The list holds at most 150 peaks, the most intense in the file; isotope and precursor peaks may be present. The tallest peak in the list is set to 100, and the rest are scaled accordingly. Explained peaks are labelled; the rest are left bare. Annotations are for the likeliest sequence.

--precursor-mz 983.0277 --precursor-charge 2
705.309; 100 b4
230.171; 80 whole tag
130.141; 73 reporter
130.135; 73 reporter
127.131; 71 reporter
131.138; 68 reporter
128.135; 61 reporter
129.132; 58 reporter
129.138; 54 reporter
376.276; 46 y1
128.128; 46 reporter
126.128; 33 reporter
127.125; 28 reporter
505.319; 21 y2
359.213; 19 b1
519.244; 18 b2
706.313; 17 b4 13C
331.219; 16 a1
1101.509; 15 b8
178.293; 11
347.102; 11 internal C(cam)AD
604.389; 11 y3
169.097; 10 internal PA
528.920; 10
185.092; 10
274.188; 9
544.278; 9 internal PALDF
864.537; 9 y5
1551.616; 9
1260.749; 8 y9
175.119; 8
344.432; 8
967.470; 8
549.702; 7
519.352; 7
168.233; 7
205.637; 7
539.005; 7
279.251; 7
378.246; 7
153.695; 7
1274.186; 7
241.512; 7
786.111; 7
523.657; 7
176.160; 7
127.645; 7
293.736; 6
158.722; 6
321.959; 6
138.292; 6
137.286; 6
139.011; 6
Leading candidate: (tmt)-EC(cam)ADPALDFLVEK(tmt) (0.99)
Bonds covered: 7 of 12; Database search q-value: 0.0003; From protein: Acid-sensing ion channel 1 (Asic1, Q6NXK8); Protein positions: 342-354; Taxon: Mus musculus; Observed mass: 1964.041 Da; Order not fixed by the main ion series: A3-D4, P5-D8, F9-L10

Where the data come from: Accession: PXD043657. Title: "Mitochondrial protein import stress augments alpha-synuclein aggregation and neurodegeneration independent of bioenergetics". The biological material was derived from Mus musculus. Sample details: material: spinal cord, Triton X-100 insoluble fraction; extract: 0.5% Triton X-100 insoluble fraction. Enzyme used for proteolysis: trypsin. Spectrometer: Orbitrap Fusion Lumos.